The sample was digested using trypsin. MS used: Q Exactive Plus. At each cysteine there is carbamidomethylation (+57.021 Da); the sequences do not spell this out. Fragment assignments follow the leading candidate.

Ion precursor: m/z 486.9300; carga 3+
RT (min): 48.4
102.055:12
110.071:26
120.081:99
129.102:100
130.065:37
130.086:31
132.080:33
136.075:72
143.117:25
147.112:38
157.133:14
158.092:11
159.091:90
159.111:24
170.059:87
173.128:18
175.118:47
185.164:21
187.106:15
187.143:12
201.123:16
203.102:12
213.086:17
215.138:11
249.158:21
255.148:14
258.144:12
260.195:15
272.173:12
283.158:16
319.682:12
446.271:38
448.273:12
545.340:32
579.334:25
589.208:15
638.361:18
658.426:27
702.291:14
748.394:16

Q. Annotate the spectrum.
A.
  175.118 y1
  446.271 y4
  545.340 y5
  658.426 y6
  589.208 b5
  702.291 b6
  158.092 y1-NH3

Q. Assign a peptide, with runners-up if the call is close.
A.
1. KDDDDIVIVSALR (0.99)